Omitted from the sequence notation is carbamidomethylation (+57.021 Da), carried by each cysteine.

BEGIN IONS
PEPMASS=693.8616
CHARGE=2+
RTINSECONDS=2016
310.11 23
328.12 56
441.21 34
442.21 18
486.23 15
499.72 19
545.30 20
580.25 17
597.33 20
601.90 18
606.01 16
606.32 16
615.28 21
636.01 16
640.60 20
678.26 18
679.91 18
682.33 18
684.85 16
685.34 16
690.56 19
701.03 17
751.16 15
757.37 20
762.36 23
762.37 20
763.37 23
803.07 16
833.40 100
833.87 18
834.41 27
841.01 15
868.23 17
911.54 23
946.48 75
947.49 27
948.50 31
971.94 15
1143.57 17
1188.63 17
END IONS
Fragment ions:
615.28: y6
762.36: y7
833.40: y8
946.48: y9
1188.63: y11
328.12: b3
441.21: b4
1143.57: b11
310.11: b3-18
597.33: a6 or y6-18
684.85: p-18(2+)
947.49: y9 iso1
Match: PTEIIAFNDAAPK
Estimated probability: 99%
PTMs: none; Chemical formula: C63H99N15O20; Monoisotopic mass: 1385.7191 Da; Precursor error: -7.5 ppm; Explained intensity: 45%

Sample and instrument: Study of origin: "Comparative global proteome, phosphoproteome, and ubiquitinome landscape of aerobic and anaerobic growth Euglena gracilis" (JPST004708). The sample originates from Euglena gracilis. The sample: strain: NIES-48; material: cells; treatment: anaerobic (sealed, dark, no shaking, 2 days); medium: nitrogen-free modified Cramer-Myers medium pH 3.5; extract: K-epsilon-GG ubiquitin remnant peptide enrichment; method: timsTOF HT, 60 min gradient, DDA. Peptides were generated by digestion with trypsin. Low-resolution MS/MS; allow 0.5 m/z on fragment masses.